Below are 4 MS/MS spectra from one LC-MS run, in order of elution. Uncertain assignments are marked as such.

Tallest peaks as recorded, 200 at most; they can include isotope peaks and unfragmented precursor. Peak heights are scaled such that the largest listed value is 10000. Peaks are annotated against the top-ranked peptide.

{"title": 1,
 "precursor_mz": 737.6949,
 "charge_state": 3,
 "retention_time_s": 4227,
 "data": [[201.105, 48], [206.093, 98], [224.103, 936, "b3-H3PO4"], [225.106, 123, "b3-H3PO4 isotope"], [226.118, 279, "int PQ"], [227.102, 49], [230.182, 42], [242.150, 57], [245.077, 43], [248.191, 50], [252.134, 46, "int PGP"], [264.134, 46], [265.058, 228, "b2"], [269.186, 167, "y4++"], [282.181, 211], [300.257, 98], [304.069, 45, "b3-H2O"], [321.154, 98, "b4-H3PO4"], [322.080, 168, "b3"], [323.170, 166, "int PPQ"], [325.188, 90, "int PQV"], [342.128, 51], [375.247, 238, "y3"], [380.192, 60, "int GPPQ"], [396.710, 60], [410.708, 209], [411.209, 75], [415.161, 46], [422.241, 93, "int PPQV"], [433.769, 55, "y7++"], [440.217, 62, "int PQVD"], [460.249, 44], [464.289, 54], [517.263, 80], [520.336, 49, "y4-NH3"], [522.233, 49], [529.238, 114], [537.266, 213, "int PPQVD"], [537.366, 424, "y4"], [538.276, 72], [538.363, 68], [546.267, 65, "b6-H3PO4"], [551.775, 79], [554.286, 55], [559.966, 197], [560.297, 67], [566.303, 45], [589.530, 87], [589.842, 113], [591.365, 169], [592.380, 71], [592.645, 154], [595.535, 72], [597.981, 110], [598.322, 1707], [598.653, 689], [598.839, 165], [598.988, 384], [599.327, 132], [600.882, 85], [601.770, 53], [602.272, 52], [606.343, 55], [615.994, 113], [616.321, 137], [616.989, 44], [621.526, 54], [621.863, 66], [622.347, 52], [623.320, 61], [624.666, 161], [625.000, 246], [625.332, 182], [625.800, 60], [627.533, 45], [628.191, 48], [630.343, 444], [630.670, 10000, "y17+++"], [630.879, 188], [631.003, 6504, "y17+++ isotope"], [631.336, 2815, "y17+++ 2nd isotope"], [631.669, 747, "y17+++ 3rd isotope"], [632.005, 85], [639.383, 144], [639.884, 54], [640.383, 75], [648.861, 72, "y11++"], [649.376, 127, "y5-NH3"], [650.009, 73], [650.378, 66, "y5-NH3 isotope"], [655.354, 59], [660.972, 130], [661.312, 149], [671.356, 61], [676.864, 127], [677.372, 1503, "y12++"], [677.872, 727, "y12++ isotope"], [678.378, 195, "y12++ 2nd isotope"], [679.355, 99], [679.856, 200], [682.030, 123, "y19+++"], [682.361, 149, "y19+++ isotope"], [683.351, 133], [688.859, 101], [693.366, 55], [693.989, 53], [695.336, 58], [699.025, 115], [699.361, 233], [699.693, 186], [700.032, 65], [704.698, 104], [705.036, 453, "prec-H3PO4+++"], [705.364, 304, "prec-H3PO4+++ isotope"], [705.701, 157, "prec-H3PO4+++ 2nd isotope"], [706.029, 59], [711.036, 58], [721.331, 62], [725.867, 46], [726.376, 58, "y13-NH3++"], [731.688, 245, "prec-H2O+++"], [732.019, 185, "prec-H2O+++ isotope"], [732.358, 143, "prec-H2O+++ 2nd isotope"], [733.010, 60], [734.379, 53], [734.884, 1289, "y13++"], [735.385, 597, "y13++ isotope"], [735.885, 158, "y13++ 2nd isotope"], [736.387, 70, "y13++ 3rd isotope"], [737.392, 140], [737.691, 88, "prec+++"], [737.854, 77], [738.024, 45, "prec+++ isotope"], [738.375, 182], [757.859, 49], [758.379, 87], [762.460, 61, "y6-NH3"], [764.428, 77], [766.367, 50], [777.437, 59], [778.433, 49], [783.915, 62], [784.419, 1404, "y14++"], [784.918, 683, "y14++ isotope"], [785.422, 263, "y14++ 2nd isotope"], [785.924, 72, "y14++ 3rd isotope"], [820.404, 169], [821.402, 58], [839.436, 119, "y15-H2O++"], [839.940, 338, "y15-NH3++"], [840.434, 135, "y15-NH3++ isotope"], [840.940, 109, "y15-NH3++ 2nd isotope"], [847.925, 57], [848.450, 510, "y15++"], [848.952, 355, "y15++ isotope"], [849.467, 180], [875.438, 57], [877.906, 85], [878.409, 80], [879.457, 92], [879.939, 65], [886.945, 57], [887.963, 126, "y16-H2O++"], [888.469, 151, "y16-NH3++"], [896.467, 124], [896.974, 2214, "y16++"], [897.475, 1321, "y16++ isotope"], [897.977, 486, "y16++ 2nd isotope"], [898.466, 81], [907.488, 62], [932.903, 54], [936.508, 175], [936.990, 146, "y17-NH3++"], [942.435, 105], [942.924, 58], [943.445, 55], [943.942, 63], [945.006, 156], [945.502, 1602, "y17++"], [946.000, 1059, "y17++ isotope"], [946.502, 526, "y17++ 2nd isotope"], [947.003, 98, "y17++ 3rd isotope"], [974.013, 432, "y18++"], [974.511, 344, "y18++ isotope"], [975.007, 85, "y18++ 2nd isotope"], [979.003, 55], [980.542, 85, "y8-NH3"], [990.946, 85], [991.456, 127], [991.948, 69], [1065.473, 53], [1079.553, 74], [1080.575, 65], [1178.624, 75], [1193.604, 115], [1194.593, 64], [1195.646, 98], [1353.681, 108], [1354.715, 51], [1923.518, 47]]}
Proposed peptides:
1. S[Phospho]PGPPQVDGTPTMSLER[Label:13C(6)]PPR[Label:13C(6)] (probable)
PTMs: phosphorylation on S1, a heavy SILAC label on R17 and a heavy SILAC label on R20
Explained intensity: 75%
Bonds covered: 12 of 19
Protein match: Phosphoinositide 3-kinase adapter protein 1 (PIK3AP1, Q6ZUJ8)
Protein's organism: Homo sapiens
Observed mass: 2210.063 Da
Stretches of unproven order: T10-M13, S14-E16, P18-R20

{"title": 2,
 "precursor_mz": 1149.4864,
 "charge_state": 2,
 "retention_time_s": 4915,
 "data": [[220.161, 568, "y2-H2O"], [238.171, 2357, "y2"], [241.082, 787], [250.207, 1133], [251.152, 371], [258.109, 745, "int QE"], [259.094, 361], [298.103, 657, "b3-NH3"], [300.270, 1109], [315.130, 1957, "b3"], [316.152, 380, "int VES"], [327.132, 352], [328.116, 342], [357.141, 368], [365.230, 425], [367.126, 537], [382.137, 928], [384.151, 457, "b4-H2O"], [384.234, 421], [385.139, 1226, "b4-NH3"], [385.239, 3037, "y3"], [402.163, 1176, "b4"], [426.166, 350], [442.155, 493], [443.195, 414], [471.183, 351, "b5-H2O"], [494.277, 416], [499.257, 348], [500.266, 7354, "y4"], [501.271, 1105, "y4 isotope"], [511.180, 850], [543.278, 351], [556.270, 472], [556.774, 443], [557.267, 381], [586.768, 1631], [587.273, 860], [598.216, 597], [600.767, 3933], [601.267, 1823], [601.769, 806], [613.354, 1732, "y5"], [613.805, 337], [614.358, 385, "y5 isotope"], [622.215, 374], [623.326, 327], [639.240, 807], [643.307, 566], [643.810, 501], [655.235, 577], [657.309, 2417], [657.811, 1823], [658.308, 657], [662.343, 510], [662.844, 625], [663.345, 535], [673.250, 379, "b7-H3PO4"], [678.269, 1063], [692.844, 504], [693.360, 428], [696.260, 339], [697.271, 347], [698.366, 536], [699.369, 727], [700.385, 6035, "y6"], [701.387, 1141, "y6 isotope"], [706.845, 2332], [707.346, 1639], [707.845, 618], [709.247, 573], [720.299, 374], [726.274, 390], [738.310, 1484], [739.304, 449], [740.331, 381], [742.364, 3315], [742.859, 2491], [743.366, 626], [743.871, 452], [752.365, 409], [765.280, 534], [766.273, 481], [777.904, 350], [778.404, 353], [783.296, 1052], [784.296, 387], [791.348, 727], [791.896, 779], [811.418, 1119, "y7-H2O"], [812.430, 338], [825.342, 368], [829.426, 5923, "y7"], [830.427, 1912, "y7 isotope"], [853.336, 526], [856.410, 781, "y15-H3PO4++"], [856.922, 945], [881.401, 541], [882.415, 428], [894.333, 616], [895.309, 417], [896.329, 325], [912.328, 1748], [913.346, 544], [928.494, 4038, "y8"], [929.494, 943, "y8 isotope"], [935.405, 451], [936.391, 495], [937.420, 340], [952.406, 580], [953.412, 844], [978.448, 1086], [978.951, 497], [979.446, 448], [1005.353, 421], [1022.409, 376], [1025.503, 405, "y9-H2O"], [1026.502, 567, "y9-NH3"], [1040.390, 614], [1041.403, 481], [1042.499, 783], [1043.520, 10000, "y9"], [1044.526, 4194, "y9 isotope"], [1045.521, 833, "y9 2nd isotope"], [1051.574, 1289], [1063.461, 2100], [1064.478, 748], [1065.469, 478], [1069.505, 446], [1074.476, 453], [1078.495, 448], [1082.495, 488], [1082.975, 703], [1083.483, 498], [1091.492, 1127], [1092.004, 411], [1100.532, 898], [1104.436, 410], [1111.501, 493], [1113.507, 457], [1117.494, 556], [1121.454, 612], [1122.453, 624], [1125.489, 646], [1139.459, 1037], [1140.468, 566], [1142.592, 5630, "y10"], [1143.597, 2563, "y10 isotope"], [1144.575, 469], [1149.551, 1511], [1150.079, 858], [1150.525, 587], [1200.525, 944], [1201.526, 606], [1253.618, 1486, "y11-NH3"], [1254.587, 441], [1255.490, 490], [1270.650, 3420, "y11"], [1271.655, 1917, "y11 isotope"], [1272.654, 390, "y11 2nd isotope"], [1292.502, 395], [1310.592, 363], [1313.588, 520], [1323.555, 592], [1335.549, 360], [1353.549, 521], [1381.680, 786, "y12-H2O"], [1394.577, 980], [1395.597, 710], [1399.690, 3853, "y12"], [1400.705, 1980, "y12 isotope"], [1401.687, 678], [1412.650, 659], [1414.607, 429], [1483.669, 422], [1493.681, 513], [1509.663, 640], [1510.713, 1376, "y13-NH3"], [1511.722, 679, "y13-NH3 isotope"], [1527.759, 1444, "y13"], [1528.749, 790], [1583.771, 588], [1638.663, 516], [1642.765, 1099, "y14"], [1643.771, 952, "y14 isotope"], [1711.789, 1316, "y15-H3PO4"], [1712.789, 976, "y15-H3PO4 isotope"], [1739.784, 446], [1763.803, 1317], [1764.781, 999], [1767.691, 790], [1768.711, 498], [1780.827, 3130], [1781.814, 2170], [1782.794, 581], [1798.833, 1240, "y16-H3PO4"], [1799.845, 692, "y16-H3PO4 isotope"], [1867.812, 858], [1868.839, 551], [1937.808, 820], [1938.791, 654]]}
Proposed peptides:
1. GQESSS[Phospho]DQEQVDVESIDFSK[Label:2H(4)] (uncertain)
2. GQESS[Phospho]SDQEQVDVESIDFSK[Label:2H(4)] (uncertain)
Protein match: Chromosome alignment-maintaining phosphoprotein 1 (CHAMP1, Q96JM3)
Protein's organism: Homo sapiens
Observed mass: 2296.958 Da

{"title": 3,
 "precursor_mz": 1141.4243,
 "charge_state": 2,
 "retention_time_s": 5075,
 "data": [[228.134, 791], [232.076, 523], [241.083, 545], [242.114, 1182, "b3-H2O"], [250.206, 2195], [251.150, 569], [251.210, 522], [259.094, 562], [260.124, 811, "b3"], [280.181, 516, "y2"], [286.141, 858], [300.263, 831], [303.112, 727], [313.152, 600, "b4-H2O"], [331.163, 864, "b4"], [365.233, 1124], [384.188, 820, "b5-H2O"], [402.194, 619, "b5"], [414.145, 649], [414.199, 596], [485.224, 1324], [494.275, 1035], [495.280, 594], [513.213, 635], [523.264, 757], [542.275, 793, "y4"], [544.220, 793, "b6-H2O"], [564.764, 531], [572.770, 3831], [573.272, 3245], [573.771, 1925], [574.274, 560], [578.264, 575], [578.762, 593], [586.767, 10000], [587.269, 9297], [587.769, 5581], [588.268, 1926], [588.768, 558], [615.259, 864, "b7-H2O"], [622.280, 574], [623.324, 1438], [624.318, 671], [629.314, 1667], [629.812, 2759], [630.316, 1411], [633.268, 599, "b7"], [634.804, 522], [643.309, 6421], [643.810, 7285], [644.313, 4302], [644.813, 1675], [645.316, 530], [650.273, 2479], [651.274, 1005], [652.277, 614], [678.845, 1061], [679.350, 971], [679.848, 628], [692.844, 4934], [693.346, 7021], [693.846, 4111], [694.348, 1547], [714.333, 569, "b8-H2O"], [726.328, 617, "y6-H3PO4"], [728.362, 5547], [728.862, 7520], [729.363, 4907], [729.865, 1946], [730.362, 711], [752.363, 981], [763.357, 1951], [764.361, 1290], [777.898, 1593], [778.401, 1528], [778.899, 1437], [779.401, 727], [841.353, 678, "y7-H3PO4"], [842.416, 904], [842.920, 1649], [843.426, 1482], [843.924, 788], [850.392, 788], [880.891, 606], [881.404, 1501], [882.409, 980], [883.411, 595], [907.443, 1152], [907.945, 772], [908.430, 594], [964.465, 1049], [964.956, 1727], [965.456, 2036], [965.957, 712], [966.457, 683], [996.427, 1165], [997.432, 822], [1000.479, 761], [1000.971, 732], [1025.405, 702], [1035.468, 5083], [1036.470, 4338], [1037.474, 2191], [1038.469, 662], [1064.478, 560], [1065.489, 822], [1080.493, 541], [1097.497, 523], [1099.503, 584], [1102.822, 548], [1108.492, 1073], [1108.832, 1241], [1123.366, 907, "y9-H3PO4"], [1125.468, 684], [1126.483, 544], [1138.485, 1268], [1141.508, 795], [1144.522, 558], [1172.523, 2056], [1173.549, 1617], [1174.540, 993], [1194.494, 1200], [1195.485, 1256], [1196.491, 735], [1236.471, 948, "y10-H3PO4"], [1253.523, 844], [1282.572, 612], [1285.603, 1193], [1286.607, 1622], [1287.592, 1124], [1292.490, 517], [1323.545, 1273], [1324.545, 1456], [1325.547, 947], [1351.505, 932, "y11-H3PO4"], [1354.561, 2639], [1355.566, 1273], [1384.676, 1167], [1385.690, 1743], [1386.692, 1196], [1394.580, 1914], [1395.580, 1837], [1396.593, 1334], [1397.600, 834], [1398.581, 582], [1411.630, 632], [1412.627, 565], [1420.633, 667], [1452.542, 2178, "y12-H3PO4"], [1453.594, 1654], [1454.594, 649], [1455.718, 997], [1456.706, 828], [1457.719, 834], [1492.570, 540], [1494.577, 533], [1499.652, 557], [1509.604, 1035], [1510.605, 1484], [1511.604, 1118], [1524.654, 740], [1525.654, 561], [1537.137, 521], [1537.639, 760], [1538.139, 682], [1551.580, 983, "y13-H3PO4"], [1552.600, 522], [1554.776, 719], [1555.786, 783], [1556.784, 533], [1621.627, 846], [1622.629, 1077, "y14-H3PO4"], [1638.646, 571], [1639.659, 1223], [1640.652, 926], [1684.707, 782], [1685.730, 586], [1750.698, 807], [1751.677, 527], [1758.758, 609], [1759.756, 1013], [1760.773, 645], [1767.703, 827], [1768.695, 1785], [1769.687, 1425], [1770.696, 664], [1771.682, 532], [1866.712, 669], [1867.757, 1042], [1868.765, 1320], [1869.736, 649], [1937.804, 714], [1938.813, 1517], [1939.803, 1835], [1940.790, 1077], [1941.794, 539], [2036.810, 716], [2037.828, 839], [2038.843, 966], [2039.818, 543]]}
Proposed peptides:
1. TSAAAC[Carbamidomethyl]AVTDLS[Phospho]DDS[Phospho]DFDEK[Label:2H(4)] (probable)
PTMs: carbamidomethylation on C6, phosphorylation on S12, phosphorylation on S15 and a SILAC label on K20
Explained intensity: 6%
Bonds covered: 6 of 19
Protein match: Something about silencing protein 10 (UTP3, Q9NQZ2)
Protein's organism: Homo sapiens
Observed mass: 2280.834 Da
Stretches of unproven order: T1-A3, C6-A7, V8-D16, F17-D18, E19-K20

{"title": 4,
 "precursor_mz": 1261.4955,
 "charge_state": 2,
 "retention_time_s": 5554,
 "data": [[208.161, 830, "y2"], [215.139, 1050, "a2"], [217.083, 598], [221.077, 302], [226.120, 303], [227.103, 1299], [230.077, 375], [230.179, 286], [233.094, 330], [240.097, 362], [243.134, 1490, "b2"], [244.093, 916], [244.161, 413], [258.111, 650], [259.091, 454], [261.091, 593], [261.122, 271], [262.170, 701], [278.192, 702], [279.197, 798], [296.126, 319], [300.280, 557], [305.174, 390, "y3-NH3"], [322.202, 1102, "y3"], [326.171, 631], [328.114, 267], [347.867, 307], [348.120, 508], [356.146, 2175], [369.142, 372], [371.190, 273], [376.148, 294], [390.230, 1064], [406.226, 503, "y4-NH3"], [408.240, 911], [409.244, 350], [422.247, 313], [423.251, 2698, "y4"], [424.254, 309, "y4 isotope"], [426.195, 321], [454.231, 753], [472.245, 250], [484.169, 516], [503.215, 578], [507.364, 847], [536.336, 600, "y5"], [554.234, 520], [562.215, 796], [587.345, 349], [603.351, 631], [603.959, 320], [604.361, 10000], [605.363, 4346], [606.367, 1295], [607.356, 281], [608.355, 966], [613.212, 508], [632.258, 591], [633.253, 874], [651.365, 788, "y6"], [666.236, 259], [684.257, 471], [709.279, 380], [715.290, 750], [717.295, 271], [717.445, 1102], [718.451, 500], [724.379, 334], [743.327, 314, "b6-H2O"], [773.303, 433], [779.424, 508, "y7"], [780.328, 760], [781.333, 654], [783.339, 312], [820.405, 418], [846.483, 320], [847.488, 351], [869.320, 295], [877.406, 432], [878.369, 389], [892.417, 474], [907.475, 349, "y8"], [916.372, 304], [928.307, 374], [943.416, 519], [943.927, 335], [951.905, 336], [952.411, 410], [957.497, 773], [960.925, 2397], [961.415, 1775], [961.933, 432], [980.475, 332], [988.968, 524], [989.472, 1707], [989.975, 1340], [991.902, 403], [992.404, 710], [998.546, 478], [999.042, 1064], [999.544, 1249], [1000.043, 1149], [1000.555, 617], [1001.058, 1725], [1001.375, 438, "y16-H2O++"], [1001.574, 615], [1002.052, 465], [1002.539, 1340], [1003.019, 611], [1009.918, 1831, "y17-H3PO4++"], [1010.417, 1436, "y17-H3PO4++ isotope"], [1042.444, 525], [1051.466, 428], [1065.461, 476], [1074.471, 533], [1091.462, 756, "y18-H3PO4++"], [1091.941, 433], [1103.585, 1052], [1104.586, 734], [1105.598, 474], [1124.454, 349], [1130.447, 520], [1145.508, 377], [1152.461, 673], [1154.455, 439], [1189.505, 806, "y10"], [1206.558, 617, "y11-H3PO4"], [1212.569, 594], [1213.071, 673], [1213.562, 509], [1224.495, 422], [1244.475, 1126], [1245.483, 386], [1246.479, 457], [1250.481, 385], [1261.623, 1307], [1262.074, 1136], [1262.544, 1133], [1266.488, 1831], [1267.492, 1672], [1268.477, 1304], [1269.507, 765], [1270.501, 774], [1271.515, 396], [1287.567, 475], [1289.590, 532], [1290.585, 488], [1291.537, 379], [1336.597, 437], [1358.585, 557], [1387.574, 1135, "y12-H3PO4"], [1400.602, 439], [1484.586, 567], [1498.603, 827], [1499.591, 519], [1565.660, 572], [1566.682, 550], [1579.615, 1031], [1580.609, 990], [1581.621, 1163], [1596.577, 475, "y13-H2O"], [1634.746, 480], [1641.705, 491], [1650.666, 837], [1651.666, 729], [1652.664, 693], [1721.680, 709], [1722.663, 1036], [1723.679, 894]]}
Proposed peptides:
1. ELYPEEFET[Phospho]DS[Phospho]DQQDITNGK[Label:2H(4)] (secure)
PTMs: phosphorylation on T9, phosphorylation on S11 and a SILAC label on K20
Explained intensity: 14%
Bonds covered: 9 of 19
Protein match: Uncharacterized protein NKAPD1 (NKAPD1, Q6ZUT1)
Protein's organism: Homo sapiens
Observed mass: 2520.976 Da
Stretches of unproven order: E1-L2, Y3-D10, S11-D12, G19-K20

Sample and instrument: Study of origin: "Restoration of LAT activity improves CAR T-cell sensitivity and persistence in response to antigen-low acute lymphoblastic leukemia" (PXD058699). Species: Homo sapiens. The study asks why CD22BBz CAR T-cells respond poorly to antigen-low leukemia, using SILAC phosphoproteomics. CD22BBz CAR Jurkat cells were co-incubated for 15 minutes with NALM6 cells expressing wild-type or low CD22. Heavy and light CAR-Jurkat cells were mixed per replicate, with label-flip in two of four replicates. Protein cleavage by trypsin. The spectra come from Q Exactive HF-X, and fragmentation was by HCD.